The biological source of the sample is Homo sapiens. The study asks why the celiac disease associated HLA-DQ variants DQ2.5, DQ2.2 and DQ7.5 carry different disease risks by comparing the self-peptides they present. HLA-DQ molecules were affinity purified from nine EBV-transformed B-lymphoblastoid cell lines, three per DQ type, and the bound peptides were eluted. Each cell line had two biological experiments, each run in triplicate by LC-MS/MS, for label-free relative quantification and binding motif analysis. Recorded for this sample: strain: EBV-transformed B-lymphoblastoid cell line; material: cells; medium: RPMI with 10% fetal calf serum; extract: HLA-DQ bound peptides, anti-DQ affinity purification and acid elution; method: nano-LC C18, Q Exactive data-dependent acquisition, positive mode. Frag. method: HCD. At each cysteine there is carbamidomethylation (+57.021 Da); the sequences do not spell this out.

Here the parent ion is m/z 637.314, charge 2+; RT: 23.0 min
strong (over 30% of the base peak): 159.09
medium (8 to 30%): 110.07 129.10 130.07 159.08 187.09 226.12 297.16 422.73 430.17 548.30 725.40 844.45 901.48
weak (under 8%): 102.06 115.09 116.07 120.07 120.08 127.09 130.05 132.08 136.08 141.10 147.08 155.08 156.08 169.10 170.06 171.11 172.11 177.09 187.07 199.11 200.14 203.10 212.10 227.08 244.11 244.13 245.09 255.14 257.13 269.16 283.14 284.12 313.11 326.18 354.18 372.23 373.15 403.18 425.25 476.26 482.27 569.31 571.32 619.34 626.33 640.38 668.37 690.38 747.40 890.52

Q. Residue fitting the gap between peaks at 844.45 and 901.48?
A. The gap equals 57.03 and corresponds to glycine (G), which has a residue mass of 57.02.

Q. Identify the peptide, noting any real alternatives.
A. DAWGPGAAKSGVGT - 0.99

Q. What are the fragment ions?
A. y_1-H2O at 102.06, y_1 at 120.07, GP-CO internal at 127.09, GP internal at 155.08, a_2 at 159.08, W immonium at 159.09, y_2 at 177.09, b_2 at 187.07, AK internal at 200.14, GPG internal at 212.10, PGA internal at 226.12, WG internal at 244.11, SGV internal at 244.13, GPGA internal at 283.14, PGAA internal at 297.16, KSGV internal at 372.23, b_3 at 373.15, y_10^2 at 422.73, PGAAK internal at 425.25, b_4 at 430.17, y_6 at 548.30, y_7 at 619.34, y_8 at 690.38, y_9 at 747.40, y_10 at 844.45, y_11 at 901.48

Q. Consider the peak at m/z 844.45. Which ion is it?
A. The peak at m/z 844.45 is y_10: the last 10 residues (PGAAKSGVGT), charge 1+.

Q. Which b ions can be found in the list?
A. b2, b3 and b4.

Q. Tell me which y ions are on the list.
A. y1, y2, y6, y7, y8, y9, y10 and y11.